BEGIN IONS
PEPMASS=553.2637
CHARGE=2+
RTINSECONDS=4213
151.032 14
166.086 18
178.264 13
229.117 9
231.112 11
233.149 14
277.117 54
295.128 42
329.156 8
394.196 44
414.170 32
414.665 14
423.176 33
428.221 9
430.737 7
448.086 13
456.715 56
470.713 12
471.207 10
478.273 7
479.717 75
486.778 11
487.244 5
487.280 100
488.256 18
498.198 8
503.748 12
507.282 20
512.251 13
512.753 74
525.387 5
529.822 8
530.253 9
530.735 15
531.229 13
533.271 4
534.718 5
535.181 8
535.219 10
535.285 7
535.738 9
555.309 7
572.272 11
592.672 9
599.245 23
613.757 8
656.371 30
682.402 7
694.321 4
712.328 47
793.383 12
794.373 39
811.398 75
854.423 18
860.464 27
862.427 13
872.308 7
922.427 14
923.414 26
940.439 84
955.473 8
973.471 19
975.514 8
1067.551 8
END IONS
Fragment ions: 166.086 (y1 +F), 295.128 (y2 +E), 394.196 (y3 +V), 507.282 (y4 +L), 498.198 (b4), 599.245 (b5 +T), 712.328 (b6 +L), 811.398 (b7 +V), 940.439 (b8 +E), 277.117 (y2-H2O), 694.321 (b6-H2O), 793.383 (b7-H2O), 794.373 (b7-NH3), 922.427 (b8-H2O), 923.414 (b8-NH3)
Top hit: YYGNTLVEF, 99%
PTMs: none
Formula: C53H72N10O16
Share of listed intensity explained: 38%
Bond coverage: 5 of 8
From protein: Olfactomedin-like protein 2B (OLFML2B, Q68BL8)
Precursor neutral mass: 1104.513 Da
Stretches of unproven order: Y1-N4

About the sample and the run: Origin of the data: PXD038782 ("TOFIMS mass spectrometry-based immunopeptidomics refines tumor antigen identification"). The sample derives from Homo sapiens. The sample: extract: HLA ligand immunoaffinity purification; method: Orbitrap Fusion Lumos DDA. The peptides were analyzed without enzymatic digestion. Fragmented by CID.